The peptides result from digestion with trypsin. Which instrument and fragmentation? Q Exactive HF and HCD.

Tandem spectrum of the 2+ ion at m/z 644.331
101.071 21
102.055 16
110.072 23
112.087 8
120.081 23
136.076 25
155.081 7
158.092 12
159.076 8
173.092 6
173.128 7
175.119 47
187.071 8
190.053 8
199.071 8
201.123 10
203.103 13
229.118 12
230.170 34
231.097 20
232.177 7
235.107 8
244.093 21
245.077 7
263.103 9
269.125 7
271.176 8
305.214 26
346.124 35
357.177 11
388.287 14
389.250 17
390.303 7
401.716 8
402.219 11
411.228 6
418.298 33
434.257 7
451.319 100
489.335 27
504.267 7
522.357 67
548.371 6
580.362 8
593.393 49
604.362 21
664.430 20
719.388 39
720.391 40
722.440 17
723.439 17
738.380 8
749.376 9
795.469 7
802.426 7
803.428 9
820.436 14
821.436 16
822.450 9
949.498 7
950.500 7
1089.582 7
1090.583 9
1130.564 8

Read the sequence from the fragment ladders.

In neutral form, the 2+ precursor at m/z 644.331 has a mass of 1286.647 Da.

y series from the C-terminal end, starting value H2O + H+ (19.018):
y1 451.319: +432.301 = K(+304.21)
y2 522.357: +71.038 = A
y3 593.393: +71.036 = A
y4 664.430: +71.037 = A
y5 795.469: +131.039 = M
Gap between the last y ion and the whole peptide (MH+): 492.19 = an unassigned stretch

b series, read from the N-terminus, starting from a proton (1.007):
b2 231.097: +230.090 = maybe E + T, or M + V; order not shown
b3 346.124: +115.027 = D

Joining the ladders at b 346.124 and y 795.469: 147.07 = F

From these steps alone: [230.090 Da]DFMAAAK[+304.2071].

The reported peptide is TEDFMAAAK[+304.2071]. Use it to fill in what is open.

The gap of 230.090 is TE, calculated 230.090.
Calculated mass 1286.650 Da; observed 1286.647 Da.

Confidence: near certain
Peak annotations:
102.055: imm E
120.081: imm F
203.103: a2
231.097: b2
305.214: cleaved tag
346.124: b3
451.319: y1
522.357: y2
593.393: y3
664.430: y4
795.469: y5